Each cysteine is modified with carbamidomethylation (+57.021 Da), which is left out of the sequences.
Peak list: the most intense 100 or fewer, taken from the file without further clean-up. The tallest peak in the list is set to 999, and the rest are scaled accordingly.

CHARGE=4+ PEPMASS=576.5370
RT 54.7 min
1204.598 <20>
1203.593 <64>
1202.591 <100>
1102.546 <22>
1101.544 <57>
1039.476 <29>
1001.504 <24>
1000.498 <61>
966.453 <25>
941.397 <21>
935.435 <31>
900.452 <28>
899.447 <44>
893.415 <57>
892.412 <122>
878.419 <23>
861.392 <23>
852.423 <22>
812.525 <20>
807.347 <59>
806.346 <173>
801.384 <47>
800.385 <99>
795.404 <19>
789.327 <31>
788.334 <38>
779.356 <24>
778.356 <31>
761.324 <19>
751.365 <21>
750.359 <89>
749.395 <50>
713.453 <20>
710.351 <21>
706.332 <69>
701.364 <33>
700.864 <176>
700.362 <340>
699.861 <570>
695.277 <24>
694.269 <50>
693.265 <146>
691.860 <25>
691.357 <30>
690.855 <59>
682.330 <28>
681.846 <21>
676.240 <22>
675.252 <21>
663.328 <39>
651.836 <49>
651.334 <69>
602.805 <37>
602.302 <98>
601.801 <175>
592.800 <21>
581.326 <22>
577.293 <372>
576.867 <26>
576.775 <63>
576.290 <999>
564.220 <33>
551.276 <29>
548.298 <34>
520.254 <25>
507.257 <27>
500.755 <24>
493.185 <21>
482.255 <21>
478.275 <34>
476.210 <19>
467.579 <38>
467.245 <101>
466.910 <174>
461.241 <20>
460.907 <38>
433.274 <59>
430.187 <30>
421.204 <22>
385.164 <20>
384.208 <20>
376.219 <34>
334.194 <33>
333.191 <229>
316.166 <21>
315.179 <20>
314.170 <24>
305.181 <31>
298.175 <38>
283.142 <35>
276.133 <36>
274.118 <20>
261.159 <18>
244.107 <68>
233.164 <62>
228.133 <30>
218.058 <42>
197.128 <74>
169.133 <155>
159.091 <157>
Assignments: y3 (305.181), y4 (433.274), y5 (548.298), y6 (663.328), y7 (800.385), y8 (899.447), y9 (1000.498), y9 2+ (500.755), y10 2+ (551.276), y11 2+ (601.801), y12 2+ (651.334), y13 2+ (699.861), y13 3+ (466.910), y14 2+ (749.395), b2 (218.058), b4 (493.185), b5 (564.220), b6 (693.265), b7 (806.346), b10 (1101.544), b11 (1202.591), b16 2+ (878.419), y11-H2O 2+ (592.800), y13-H2O 2+ (690.855), b6-H2O (675.252), b6-NH3 (676.240), b7-H2O (788.334), b7-NH3 (789.327), a7 (778.356), VP-CO internal (169.133), VP internal (197.128), FQ internal (276.133), PVT internal (298.175), AEI internal (314.170), FQAE internal (476.210), y13 3+ iso1 (467.245), y13 3+ iso2 (467.579), y11 2+ iso1 (602.302), y11 2+ iso2 (602.805), y12 2+ iso1 (651.836), y13-H2O 2+ iso1 (691.357), y13-H2O 2+ iso2 (691.860), b6 iso1 (694.269), b6 iso2 (695.277), y13 2+ iso1 (700.362), y13 2+ iso2 (700.864), y13 2+ iso3 (701.364), a7 iso1 (779.356), y7 iso1 (801.384), b7 iso1 (807.347), y8 iso1 (900.452), y9 iso1 (1001.504), b10 iso1 (1102.546), b11 iso1 (1203.593), b11 iso2 (1204.598)
Plausible peptides: {"GCFQAEIVPVTTTVHDDKGTK": "almost certain"}
Modifications: only the fixed ones; Elemental formula: C99H159N27O34S; Theoretical neutral mass: 2302.1263 Da; Bond coverage: 16 of 20; Protein: 3-ketoacyl-CoA thiolase, peroxisomal (ACAA1, P09110); Location: 217-237; Organism: Homo sapiens; Precursor neutral mass: 2302.119 Da

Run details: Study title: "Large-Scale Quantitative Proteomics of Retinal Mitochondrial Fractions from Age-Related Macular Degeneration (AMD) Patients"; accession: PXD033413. The sample was obtained from Homo sapiens. Recorded for this sample: material: retinal pigment epithelium, organelle-enriched fraction; clinical group: early AMD (Minnesota Grading System stage 2). Digestion was done with trypsin. Mass spectrometer: Orbitrap Fusion Lumos.